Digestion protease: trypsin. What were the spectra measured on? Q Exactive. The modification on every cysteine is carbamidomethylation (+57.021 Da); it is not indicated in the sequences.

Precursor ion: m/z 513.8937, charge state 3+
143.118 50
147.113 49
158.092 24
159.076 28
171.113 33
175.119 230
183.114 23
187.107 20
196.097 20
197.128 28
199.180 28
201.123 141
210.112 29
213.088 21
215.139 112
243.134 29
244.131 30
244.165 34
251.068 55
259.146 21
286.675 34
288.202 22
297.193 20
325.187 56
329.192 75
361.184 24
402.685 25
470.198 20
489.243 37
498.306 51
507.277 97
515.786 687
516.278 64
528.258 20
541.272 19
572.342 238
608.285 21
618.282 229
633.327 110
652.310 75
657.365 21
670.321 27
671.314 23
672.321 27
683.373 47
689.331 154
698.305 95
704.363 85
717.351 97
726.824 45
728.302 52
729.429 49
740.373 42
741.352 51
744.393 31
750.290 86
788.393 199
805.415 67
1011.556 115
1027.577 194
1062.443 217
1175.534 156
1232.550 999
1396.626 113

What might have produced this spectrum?
SGYGIEEDGDRGER [almost certain, 99%]

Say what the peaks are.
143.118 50 ?
147.113 49 ?
158.092 24 y1-NH3
159.076 28 ?
171.113 33 ?
175.119 230 y1
183.114 23 ?
187.107 20 ?
196.097 20 ?
197.128 28 ?
199.180 28 ?
201.123 141 ?
210.112 29 ?
213.088 21 ?
215.139 112 ?
243.134 29 ?
244.131 30 ?
244.165 34 ?
251.068 55 ?
259.146 21 y4²⁺
286.675 34 ?
288.202 22 ?
297.193 20 ?
325.187 56 ?
329.192 75 ?
361.184 24 y3
402.685 25 y7²⁺
470.198 20 ?
489.243 37 ?
498.306 51 ?
507.277 97 ?
515.786 687 ?
516.278 64 ?
528.258 20 ?
541.272 19 ?
572.342 238 ?
608.285 21 ?
618.282 229 ?
633.327 110 ?
652.310 75 ?
657.365 21 ?
670.321 27 ?
671.314 23 y6-H2O
672.321 27 ?
683.373 47 ?
689.331 154 y6
698.305 95 y12²⁺
704.363 85 ?
717.351 97 ?
726.824 45 y13²⁺
728.302 52 ?
729.429 49 ?
740.373 42 ?
741.352 51 ?
744.393 31 ?
750.290 86 ?
788.393 199 ?
805.415 67 ?
1011.556 115 ?
1027.577 194 ?
1062.443 217 y9
1175.534 156 y10
1232.550 999 y11
1396.626 113 ?